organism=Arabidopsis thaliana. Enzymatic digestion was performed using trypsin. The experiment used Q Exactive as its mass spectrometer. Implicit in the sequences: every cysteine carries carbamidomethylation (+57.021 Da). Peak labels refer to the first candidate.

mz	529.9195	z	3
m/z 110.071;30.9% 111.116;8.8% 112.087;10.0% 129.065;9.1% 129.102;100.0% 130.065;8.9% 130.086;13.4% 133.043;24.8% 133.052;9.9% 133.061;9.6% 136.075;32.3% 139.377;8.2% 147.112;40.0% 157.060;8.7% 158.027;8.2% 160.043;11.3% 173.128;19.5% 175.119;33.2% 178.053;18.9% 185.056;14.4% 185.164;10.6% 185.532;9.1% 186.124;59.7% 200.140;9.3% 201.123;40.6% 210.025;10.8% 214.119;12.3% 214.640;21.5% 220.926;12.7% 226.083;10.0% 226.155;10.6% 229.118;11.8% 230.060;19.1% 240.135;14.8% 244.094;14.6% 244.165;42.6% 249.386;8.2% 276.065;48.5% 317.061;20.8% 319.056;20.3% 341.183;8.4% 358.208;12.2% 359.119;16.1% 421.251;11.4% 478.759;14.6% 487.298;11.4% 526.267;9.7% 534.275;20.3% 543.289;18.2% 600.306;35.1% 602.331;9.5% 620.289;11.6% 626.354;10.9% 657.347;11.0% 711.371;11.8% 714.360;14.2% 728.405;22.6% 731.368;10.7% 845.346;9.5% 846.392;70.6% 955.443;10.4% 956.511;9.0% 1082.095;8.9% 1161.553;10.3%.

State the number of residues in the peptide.
13 residues in total.

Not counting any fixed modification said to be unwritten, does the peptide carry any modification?
No, none.

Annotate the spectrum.
147.112 y1
244.165 y2
358.208 y3
728.405 y6
421.251 y7^2
956.511 y8
478.759 y8^2
600.306 y10^2
714.360 y12^2
276.065 b2
129.102 y1-18
130.086 y1-17
226.155 y2-18
341.183 y3-17
711.371 y6-17
534.275 y9-17^2
133.043 a1
359.119 internal DQD

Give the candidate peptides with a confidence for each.
1) CDIDQDLNQKNPK [99%]